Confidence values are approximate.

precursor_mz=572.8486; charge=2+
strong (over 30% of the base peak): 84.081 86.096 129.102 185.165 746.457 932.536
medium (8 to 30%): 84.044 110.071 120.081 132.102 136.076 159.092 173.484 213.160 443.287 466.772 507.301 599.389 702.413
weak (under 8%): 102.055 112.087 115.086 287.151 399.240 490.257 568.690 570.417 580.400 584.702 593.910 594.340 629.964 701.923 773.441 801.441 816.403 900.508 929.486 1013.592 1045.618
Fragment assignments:
y1 +L	132.102
y4 +PTL	443.287
y5 +R	599.389
y6 +F	746.457
y7 +W	932.536
y7^2	466.772
y8 +L	1045.618
b2 +VL	213.160
b3 +W	399.240
b5 +FR	702.413
b7 +PT	900.508
b8 +L	1013.592
b8^2	507.301
a2	185.165
internal WFR	490.257
L/I immonium	86.096
R-17 immonium	112.087
F immonium	120.081
W immonium	159.092
Candidate peptides:
* VLWFRPTLL - 0.99
Modified residues: none; Precursor mass error: +1.9 ppm; Bonds covered: 7 of 8; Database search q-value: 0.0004; Protein match: Interleukin-1 receptor accessory protein (IL1RAP, Q9NPH3); Protein positions: 98-106; Organism: Homo sapiens; Observed mass: 1143.683 Da

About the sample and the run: The sample material stems from Homo sapiens. The study characterises the HLA class I immunopeptidome of an Ewing sarcoma cell line expressing HLA-A*02:01 to find presented epitopes of the tumour-associated antigen LOXHD1. Cells were analysed before and after interferon gamma exposure, and the eluted peptides were fractionated into pools before LC-MS. Experimental condition: run type: fraction series; strain: SK-N-MC expressing HLA-A*02:01; material: cells; health: Ewing sarcoma; treatment: interferon gamma; dose: 100 IU/mL; time: 24 h; extract: HLA class I peptides (bb7.2 immunoprecipitation); fraction: 7. Was there a digestion step? No, the peptides were measured without protease treatment. The peptide ions were fragmented by HCD; the mass spectrometer was Orbitrap Fusion.